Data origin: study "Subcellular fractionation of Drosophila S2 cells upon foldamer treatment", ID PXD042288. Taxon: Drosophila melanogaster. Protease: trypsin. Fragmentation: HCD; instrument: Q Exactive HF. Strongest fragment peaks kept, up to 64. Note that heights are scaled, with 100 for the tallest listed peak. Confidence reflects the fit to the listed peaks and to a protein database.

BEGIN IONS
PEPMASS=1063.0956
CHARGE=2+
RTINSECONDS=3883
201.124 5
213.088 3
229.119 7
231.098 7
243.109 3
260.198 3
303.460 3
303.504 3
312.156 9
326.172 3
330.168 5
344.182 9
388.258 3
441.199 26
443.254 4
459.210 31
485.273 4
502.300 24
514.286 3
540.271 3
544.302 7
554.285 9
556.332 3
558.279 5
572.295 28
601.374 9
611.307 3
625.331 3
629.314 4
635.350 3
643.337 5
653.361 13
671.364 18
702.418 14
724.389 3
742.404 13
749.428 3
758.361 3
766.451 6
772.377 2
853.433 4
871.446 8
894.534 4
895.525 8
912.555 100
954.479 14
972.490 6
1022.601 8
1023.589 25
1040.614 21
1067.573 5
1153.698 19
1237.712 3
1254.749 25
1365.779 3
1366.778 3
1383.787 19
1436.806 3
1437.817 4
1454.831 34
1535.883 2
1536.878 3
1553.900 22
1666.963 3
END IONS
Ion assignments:
260.198	y2
388.258	y3
502.300	y4
601.374	y5
702.418	y6
912.555	y8
1040.614	y9
1153.698	y10
1254.749	y11
1383.787	y12
1454.831	y13
1553.900	y14
229.119	b2
330.168	b3
459.210	b4
572.295	b5
671.364	b6
742.404	b7
871.446	b8
972.490	b9
485.273	y4-NH3
895.525	y8-NH3
1022.601	y9-H2O
1023.589	y9-NH3
1237.712	y11-NH3
1365.779	y12-H2O
1436.806	y13-H2O
1535.883	y14-H2O
1536.878	y14-NH3
312.156	b3-H2O
441.199	b4-H2O
554.285	b5-H2O
724.389	b7-H2O
853.433	b8-H2O
954.479	b9-H2O
1067.573	b10-H2O
201.124	a2
544.302	a5
213.088	internal-TE-H2O
231.098	internal-TE
243.109	internal-NQ
326.172	internal-LTE-H2O
344.182	internal-LTE
443.254	internal-TEIV
653.361	internal-PLTVNQ
1366.778	y12-H2O 13C
1437.817	y13-H2O 13C
Peptide call: DLTEIVAETLQPLTVNQIK
How sure: high, 99%
Theoretical neutral mass: 2124.1678 Da | Intensity explained: 91% | Cleavages seen: 15 of 18 | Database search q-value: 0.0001 | Protein match: serine--tRNA ligase (SerRS, Q9VQL1) | Position in protein: 88-106 | Species: Drosophila melanogaster | Order taken from the database: D1-L2, P12-L13, I18-K19